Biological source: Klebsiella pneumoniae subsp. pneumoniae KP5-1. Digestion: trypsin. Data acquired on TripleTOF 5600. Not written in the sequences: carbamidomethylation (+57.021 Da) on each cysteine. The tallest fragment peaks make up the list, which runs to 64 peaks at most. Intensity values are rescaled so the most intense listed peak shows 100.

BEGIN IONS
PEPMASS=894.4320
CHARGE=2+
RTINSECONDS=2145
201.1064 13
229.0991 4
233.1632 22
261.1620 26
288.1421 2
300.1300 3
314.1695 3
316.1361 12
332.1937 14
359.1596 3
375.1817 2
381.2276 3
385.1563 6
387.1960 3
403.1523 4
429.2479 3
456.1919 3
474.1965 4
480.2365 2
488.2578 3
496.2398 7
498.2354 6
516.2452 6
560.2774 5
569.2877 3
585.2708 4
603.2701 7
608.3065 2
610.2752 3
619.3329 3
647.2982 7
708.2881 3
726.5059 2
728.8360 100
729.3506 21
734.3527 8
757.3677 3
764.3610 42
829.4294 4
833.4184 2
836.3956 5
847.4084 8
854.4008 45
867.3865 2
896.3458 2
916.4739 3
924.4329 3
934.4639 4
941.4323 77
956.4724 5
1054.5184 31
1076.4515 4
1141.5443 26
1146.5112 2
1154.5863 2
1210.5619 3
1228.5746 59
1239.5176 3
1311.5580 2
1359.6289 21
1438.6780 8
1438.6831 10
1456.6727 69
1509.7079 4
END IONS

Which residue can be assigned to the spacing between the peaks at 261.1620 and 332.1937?
Gap of 71.0317 observed, consistent with residue mass 71.0371 for alanine (A).

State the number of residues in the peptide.
The peptide has 16 residues.

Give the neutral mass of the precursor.
With 1.00728 as the proton mass, (m/z − 1.00728) × 2 = 1786.849 Da.

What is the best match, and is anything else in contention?
* FLAPMSSISPFNDYAK (high, 99%)

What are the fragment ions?
201.1064 [int(PM-CO)] | 229.0991 [int(PM)] | 233.1632 [a2] | 261.1620 [b2] | 316.1361 [int(PMS)] | 332.1937 [b3] | 375.1817 [int(SSIS)] | 429.2479 [b4] | 474.1965 [int(PFND)] | 496.2398 [y4] | 516.2452 [int(PMSSI)] | 560.2774 [b5] | 603.2701 [int(PMSSIS)] | 610.2752 [y5] | 708.2881 [int(PFNDYA)] | 728.8360 [y13^2] | 734.3527 [b7] | 757.3677 [y6] | 764.3610 [y14^2] | 829.4294 [b8-H2O] | 836.3956 [y7-H2O] | 854.4008 [y7] | 916.4739 [b9-H2O] | 934.4639 [b9] | 941.4323 [y8] | 1054.5184 [y9] | 1141.5443 [y10] | 1210.5619 [y11-H2O] | 1228.5746 [y11] | 1359.6289 [y12] | 1438.6780 [y13-H2O] | 1456.6727 [y13] | 1509.7079 [y14-H2O]

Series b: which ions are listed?
b2, b3, b4, b5, b7 and b9.